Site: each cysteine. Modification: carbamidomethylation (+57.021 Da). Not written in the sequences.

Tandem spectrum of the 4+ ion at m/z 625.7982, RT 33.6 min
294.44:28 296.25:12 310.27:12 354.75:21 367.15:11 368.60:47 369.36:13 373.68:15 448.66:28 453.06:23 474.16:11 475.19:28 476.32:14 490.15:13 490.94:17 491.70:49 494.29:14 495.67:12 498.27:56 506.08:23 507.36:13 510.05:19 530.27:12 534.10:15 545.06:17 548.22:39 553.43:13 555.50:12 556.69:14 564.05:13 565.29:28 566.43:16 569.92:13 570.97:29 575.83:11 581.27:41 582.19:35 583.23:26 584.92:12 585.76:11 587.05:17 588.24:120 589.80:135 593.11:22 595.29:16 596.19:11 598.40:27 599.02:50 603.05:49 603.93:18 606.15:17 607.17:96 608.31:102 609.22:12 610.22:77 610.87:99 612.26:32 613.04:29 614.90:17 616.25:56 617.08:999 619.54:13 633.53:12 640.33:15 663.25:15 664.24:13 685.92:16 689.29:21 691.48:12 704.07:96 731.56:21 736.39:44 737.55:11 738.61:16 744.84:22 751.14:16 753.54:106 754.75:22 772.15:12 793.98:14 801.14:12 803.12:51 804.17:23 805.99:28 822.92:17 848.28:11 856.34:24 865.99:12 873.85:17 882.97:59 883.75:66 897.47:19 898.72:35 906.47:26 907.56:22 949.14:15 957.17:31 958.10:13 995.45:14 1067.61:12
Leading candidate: HLPCDICVVEEKETTTPSEQK (secure, 99%)
PTMs: only the fixed ones; Formula: C104H170N28O39S2; Theoretical neutral mass: 2499.1621 Da; Share of listed intensity explained: 15%; Bond coverage: 6 of 20; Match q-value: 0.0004; Species: Escherichia coli; Neutral mass: 2499.164 Da; Residues whose order the peaks leave open: H1-I6, E10-T15, P17-K21
What each peak is: y5 = 588.24; y6 = 689.29; y12 2+ = 704.07; y13 2+ = 753.54; y14 2+ = 803.12; y15 2+ = 882.97; b6 = 736.39; b15 2+ = 906.47; b16 2+ = 957.17; b6 M+1 = 737.55

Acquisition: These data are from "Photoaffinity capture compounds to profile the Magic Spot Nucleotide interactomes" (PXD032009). Organisms in this study: Escherichia coli and Salmonella enterica subsp. enterica serovar Typhimurium. Enzyme: trypsin. MS2 resolution: low (0.5 m/z tolerance).